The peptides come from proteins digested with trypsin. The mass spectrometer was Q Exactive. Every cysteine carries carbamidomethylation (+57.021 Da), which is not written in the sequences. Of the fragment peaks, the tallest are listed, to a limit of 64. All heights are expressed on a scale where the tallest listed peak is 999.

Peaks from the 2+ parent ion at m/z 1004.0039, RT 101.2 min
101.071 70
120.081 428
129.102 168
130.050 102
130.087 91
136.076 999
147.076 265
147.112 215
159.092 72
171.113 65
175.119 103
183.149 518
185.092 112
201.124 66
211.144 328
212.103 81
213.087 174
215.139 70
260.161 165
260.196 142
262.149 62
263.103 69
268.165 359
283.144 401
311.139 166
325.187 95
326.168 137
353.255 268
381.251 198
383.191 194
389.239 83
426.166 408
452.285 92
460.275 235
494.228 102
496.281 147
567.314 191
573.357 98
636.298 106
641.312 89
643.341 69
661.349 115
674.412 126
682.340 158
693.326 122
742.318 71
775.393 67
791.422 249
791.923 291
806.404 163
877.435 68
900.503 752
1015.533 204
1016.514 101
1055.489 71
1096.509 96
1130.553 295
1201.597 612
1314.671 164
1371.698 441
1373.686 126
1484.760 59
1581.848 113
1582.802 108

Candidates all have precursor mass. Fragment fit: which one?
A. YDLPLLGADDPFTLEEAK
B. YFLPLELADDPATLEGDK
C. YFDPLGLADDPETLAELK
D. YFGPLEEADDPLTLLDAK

Option C.

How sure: secure, 99%
Peak annotations: imm(Y) (136.08) | y8 (900.50) | y11 (1201.60) | internal PL-CO (183.15) | y13 (1371.70) | imm(F) (120.08) | b3 (426.17) | a2 (283.14) | internal PLG (268.17) | internal PL (211.14) | y10 (1130.55) | y15(2+)+i (791.92) | y15(2+) (791.42) | y4 (460.28) | y1 (147.11) | y9 (1015.53) | internal PLGL (381.25) | internal DPLG (383.19) | internal PLGLAD (567.31) | internal DP (213.09) | y1-H2O (129.10) | b2 (311.14) | y12 (1314.67) | b7 (806.40) | y2 (260.20) | internal DPL (326.17) | y6 (674.41) | b6 (693.33) | y15 (1581.85) | internal DP-CO (185.09) | b5 (636.30) | y5 (573.36) | internal PLGLA (452.29) | y1-NH3 (130.09) | internal PETLAE (641.31) | y3 (389.24) | internal TL (215.14) | internal FD (263.10) | b8 (877.44) | internal LG (171.11) | y14 (1484.76)